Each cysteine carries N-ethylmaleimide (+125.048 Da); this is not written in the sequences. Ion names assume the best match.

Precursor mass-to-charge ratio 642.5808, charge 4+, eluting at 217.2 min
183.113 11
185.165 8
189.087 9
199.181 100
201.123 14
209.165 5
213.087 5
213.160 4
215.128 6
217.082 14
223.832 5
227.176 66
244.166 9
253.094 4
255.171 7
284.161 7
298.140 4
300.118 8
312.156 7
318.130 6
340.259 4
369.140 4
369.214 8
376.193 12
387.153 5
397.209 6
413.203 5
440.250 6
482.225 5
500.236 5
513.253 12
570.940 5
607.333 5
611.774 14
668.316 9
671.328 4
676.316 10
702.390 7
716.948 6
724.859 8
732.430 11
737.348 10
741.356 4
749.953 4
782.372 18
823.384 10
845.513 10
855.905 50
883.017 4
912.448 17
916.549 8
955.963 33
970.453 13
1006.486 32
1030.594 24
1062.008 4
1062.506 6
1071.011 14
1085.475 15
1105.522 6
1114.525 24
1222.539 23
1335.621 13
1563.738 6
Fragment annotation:
- 376.193: y3 +SNR
- 513.253: y4 +H
- 676.316: y5 +Y
- 823.384: y6 +F
- 970.453: y7 +F
- 1085.475: y8 +D
- 1222.539: y9 +H
- 611.774: y9^2+
- 1335.621: y10 +L
- 668.316: y10^2+
- 724.859: y11^2+ +I
- 1563.738: y12 +D
- 782.372: y12^2+
- 855.905: y13^2+ +F
- 570.940: y13^3+
- 912.448: y14^2+ +I
- 955.963: y15^2+ +S
- 1006.486: y16^2+ +T
- 671.328: y16^3+
- 1071.011: y17^2+ +E
- 1114.525: y18^2+ +S
- 227.176: b2 +LI
- 340.259: b3 +L
- 1062.008: y17-H2O^2+
- 1105.522: y18-H2O^2+
- 209.165: b2-H2O
- 199.181: a2
- 183.113: LS-H2O internal
- 189.087: TS internal
- 201.123: LS internal
- 217.082: SE internal
- 253.094: HD internal
- 300.118: SET-H2O internal
- 318.130: SET internal
- 1062.506: y17-H2O^2+ 13C
Putative peptide: LILSETSIFDILHDFFYHSNR (99%)
Modified residues: none | Theoretical neutral mass: 2566.2856 Da | Mass error: +3.3 ppm | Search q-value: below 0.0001 | Source protein: Acetyl-CoA carboxylase, isoform A (Acc, A1Z784) | Residues: 1259-1279 | Order taken from the database: S19-R21

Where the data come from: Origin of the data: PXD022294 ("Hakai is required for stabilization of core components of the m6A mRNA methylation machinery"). Sample species: Drosophila melanogaster. The sample: strain: S2R+; material: cells; genotype: control knockdown (lacZ dsRNA). Protease for the digest: trypsin. Recorded with HCD fragmentation (instrument: Q Exactive Plus).